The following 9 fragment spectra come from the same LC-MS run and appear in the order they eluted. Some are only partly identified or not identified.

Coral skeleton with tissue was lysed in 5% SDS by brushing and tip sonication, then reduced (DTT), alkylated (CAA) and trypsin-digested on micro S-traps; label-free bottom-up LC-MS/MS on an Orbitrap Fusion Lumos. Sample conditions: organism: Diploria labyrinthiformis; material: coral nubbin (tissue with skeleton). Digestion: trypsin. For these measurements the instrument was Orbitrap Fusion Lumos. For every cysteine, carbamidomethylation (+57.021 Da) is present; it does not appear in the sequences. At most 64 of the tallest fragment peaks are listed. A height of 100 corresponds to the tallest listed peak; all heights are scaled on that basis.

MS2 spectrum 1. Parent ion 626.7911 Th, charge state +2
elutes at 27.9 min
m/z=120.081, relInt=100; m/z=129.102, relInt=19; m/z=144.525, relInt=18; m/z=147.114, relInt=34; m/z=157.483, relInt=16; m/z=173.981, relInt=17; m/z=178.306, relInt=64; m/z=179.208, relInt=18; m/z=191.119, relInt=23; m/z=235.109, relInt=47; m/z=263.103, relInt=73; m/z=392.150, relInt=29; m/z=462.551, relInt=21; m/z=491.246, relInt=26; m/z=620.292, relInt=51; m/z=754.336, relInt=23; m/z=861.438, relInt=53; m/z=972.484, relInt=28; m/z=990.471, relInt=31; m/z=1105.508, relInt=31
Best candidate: FDELQEQSEK, probability 95%
Precursor error: +4.6 ppm
Precursor neutral mass: 1251.568 Da
Assigned peaks: {"120.081": "F immonium", "129.102": "y1-H2O", "147.114": "y1", "235.109": "a2", "263.103": "b2", "392.150": "b3", "491.246": "y4", "620.292": "y5", "861.438": "y7", "972.484": "y8-H2O", "990.471": "y8", "1105.508": "y9"}

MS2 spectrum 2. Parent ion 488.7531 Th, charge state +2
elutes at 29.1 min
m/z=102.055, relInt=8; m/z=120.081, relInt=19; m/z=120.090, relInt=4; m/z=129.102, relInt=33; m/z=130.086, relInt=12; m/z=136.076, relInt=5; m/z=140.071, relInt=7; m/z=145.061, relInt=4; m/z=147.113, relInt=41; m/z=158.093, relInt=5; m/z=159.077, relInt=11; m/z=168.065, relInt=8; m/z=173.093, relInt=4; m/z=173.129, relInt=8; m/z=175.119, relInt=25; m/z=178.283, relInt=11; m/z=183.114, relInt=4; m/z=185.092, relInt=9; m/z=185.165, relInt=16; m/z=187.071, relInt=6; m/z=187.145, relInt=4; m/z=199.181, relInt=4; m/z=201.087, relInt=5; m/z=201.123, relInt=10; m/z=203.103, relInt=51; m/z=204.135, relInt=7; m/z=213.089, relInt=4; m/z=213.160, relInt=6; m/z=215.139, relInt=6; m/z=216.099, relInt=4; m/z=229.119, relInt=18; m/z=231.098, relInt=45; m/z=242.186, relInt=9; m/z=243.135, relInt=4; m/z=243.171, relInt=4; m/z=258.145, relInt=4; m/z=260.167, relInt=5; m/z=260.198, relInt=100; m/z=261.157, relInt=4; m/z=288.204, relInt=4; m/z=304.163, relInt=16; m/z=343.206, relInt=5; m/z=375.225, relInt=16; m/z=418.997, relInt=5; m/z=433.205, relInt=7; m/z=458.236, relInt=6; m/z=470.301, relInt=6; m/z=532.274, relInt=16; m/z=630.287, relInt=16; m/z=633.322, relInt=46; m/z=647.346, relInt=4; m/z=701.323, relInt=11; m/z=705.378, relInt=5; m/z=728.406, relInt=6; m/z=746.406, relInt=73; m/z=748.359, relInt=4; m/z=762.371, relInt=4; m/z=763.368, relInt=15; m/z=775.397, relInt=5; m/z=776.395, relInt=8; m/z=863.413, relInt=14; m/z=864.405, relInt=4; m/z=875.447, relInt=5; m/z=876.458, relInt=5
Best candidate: TELGNSDLK, probability 95%
Precursor error: +4.5 ppm
Precursor neutral mass: 975.492 Da
Assigned peaks: {"102.055": "E immonium", "129.102": "y1-H2O", "130.086": "y1-NH3", "147.113": "y1", "201.123": "int DL-CO", "203.103": "a2", "213.089": "b2-H2O", "215.139": "int EL-CO", "229.119": "int DL", "231.098": "b2", "242.186": "y2-H2O", "243.135": "int EL", "243.171": "y2-NH3", "260.198": "y2", "375.225": "y3", "633.322": "y6", "746.406": "y7", "875.447": "y8"}

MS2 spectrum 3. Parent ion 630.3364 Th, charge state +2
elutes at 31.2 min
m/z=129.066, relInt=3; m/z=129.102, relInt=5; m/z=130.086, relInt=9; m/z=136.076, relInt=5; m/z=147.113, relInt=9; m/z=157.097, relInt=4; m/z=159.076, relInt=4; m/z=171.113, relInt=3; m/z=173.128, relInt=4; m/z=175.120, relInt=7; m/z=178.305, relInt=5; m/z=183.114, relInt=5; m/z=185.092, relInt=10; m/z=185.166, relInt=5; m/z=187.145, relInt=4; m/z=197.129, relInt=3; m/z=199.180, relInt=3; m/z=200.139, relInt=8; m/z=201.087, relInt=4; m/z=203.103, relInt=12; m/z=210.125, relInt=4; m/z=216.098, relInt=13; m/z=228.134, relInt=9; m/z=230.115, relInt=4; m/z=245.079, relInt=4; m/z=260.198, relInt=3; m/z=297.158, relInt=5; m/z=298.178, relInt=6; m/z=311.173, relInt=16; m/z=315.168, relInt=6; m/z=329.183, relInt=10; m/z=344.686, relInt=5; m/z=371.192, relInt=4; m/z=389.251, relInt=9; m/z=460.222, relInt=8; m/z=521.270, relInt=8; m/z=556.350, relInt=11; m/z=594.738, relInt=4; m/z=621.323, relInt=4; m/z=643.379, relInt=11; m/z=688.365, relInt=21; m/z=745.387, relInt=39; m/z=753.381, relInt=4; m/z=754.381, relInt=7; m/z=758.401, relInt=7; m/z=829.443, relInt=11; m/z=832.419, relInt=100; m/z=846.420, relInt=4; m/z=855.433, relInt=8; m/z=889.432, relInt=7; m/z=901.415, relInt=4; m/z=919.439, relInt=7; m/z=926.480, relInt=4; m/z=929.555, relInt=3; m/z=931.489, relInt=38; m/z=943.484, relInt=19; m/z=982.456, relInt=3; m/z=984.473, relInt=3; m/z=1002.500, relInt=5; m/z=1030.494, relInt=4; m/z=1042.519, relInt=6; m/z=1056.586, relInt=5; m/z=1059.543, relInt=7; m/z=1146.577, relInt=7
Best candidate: ISQVSGPSDTLR, probability 99%
Precursor error: +5.2 ppm
Precursor neutral mass: 1258.658 Da
Assigned peaks: {"157.097": "int PS-CO", "173.128": "a2", "175.120": "y1", "183.114": "b2-H2O", "185.092": "int PS", "200.139": "int QV-CO", "216.098": "int SQ", "228.134": "int QV", "297.158": "int SQV-H2O", "311.173": "b3-H2O", "315.168": "int SQV", "329.183": "b3", "344.686": "y6 2+", "389.251": "y3", "521.270": "y10-H2O 2+", "688.365": "y6", "745.387": "y7", "832.419": "y8", "931.489": "y9", "1042.519": "y10-NH3", "1059.543": "y10", "1146.577": "y11"}

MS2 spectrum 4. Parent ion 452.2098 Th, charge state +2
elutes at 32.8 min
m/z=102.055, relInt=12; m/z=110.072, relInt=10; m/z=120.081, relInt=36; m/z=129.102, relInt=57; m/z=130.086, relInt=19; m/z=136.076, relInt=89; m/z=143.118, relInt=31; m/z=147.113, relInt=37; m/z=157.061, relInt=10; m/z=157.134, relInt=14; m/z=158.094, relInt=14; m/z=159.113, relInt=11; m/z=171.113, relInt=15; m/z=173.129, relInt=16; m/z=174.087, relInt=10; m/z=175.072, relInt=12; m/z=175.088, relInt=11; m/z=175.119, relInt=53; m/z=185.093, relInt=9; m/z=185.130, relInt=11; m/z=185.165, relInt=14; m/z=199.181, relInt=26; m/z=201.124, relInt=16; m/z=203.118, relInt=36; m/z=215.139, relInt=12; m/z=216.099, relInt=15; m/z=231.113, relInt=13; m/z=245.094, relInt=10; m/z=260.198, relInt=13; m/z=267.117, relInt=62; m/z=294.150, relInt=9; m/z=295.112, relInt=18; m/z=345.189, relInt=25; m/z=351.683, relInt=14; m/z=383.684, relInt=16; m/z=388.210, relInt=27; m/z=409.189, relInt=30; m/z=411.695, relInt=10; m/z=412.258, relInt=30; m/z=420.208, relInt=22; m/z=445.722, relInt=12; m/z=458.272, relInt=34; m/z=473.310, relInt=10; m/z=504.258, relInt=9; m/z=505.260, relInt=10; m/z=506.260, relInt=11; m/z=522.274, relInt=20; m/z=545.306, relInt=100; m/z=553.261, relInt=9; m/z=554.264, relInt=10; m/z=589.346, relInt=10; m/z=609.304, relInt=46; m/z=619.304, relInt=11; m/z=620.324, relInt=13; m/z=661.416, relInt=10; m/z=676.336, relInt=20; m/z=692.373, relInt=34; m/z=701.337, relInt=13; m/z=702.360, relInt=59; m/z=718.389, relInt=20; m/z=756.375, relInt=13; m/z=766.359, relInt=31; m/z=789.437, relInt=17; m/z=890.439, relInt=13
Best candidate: M(ox)FSLSM(ox)R, probability 85%
Precursor error: +6.7 ppm
Precursor neutral mass: 902.405 Da
Assigned peaks: {"120.081": "F immonium", "158.094": "y1-NH3", "175.119": "y1", "231.113": "b2-CH4SO", "267.117": "a2", "295.112": "b2", "345.189": "y3-CH4SO", "409.189": "y3", "420.208": "prec-CH4SO 2+", "458.272": "y4-CH4SO", "504.258": "y4-H2O", "522.274": "y4", "545.306": "y5-CH4SO", "609.304": "y5", "692.373": "y6-CH4SO", "756.375": "y6"}

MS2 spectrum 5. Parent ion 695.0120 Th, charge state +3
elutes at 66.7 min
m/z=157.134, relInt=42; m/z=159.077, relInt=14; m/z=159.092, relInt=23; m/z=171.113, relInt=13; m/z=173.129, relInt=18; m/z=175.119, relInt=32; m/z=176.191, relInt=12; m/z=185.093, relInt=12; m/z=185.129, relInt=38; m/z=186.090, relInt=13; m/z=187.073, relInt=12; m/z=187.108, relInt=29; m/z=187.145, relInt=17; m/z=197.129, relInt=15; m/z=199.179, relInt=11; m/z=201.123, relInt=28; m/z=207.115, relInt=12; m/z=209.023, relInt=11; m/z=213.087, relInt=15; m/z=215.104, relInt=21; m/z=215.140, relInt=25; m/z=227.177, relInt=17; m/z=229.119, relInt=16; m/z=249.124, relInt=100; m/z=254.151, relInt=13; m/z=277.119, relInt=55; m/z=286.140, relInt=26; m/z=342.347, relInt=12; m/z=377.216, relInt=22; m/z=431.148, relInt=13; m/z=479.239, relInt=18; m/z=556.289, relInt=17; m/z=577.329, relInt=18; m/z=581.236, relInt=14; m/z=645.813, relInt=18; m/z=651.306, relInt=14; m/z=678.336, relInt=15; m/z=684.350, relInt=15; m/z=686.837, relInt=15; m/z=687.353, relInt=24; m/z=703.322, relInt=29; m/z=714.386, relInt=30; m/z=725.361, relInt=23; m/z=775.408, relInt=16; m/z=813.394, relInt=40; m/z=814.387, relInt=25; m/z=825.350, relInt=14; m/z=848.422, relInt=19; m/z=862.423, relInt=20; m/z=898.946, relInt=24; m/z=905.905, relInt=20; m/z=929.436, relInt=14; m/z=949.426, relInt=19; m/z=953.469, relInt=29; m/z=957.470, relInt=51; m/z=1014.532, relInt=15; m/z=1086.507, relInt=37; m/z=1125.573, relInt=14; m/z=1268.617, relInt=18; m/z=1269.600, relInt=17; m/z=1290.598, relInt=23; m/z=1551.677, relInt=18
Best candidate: no peptide assigned
Precursor neutral mass: 2082.014 Da

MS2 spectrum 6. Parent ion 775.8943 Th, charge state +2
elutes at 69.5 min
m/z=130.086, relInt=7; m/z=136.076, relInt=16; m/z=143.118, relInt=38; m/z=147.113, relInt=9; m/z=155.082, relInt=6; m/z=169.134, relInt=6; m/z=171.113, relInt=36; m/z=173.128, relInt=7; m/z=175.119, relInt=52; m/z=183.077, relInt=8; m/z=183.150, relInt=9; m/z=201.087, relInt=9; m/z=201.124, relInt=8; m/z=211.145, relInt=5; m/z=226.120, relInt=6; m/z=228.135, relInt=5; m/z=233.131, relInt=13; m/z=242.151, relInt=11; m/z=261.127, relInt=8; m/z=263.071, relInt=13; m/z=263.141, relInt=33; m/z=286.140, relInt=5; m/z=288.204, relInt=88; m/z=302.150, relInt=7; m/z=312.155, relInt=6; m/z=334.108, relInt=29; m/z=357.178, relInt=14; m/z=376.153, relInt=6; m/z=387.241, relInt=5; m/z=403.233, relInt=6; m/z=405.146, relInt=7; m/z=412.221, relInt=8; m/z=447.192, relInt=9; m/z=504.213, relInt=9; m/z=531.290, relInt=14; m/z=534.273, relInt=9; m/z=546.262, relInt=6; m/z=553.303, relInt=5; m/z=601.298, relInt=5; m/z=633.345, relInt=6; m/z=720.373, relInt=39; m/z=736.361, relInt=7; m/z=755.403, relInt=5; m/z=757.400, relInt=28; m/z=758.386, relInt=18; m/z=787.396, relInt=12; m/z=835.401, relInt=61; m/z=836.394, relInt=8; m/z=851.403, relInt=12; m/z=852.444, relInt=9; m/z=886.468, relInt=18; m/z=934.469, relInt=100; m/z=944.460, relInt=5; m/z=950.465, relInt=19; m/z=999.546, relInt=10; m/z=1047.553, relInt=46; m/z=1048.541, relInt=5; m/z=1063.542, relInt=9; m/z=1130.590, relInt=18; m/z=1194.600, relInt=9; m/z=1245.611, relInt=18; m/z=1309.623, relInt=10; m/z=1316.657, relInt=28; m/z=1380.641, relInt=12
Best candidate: QLDM(ox)IQQFIQDR, probability 40%
Precursor neutral mass: 1549.774 Da
Assigned peaks: {"175.119": "y1", "242.151": "b2", "357.178": "b3", "376.153": "int LDM(ox)", "504.213": "b4", "531.290": "y4", "553.303": "b5-CH4SO", "934.469": "y7", "1047.553": "y8", "1194.600": "y9", "1309.623": "y10"}

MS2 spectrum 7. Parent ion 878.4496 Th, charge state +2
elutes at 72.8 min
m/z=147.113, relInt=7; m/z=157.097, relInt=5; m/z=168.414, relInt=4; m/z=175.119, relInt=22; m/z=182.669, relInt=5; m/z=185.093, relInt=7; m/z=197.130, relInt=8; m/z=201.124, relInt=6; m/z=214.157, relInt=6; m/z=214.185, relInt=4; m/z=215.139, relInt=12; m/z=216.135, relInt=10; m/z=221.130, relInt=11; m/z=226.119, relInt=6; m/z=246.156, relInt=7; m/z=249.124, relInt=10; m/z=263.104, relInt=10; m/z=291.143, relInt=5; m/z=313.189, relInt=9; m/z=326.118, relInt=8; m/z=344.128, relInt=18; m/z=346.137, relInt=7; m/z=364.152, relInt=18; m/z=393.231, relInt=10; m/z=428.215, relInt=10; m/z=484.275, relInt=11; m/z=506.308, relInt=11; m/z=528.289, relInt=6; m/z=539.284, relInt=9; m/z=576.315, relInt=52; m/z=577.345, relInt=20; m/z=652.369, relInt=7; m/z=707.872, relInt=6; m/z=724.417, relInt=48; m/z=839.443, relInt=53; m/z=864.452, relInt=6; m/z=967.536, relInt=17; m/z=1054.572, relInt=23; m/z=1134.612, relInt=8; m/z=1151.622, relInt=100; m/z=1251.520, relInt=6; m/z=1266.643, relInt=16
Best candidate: QM(ox)TIDPSKEFAVFAR, probability 90%
Precursor error: +10.5 ppm
Precursor neutral mass: 1754.885 Da
Assigned peaks: {"157.097": "int PS-CO", "175.119": "y1", "185.093": "int PS", "197.130": "int TI-H2O", "215.139": "int TI", "216.135": "int SK", "246.156": "y2", "313.189": "int PSK", "393.231": "y3", "428.215": "int DPSK", "484.275": "y8 2+", "576.315": "y10 2+", "839.443": "y7", "967.536": "y8", "1054.572": "y9", "1151.622": "y10", "1266.643": "y11"}

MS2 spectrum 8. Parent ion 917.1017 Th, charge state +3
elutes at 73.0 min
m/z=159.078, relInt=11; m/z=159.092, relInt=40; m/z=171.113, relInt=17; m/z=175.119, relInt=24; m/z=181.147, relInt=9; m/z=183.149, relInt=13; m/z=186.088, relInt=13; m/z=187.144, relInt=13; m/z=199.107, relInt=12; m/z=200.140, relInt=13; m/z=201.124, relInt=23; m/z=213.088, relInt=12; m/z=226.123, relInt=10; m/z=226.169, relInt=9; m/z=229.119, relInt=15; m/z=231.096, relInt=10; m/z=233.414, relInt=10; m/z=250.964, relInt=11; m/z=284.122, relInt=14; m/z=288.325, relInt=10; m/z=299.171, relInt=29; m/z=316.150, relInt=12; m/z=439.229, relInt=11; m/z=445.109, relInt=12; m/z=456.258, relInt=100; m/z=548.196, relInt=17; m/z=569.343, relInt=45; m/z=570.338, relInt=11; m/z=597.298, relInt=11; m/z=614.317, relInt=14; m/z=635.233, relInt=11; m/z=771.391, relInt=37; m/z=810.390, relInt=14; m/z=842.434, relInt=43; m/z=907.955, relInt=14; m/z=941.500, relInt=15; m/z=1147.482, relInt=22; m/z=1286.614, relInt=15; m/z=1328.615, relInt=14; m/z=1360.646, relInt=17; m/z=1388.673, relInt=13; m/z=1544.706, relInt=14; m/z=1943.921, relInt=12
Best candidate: NALSEVLEEYGSEEEEVASDLPPSR, probability 90%
Precursor error: +8.0 ppm
Precursor neutral mass: 2748.283 Da
Assigned peaks: {"159.078": "int AS", "171.113": "int VA", "175.119": "y1", "186.088": "b2", "201.124": "int LS", "229.119": "int EV", "299.171": "b3", "316.150": "int SEV", "439.229": "y4-NH3", "456.258": "y4", "569.343": "y5", "597.298": "b6-NH3", "614.317": "b6", "771.391": "y7", "842.434": "y8", "941.500": "y9", "1328.615": "y12", "1544.706": "y14"}

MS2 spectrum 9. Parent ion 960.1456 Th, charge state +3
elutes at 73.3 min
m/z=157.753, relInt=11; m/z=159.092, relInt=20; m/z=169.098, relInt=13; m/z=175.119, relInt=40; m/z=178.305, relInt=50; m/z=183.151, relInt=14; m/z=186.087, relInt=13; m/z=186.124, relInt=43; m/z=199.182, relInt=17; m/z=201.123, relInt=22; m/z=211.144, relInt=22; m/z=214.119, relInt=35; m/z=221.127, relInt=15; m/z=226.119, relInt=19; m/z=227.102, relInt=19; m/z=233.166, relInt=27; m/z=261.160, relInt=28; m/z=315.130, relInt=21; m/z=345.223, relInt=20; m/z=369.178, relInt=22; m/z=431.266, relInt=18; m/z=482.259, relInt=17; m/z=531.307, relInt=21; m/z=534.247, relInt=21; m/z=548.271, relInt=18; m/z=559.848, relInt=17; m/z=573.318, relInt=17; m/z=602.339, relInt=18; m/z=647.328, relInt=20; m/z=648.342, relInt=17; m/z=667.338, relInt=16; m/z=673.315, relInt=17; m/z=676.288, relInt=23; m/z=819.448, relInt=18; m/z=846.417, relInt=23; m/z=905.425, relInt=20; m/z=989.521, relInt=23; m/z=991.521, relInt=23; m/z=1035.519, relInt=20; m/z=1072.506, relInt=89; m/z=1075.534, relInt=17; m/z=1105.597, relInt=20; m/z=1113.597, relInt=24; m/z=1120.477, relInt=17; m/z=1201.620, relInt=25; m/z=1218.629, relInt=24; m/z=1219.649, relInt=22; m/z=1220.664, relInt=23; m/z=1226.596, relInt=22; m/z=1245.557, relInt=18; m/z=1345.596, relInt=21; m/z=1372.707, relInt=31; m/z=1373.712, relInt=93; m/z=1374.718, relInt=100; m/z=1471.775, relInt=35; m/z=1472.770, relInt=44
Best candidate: unknown
Precursor neutral mass: 2877.415 Da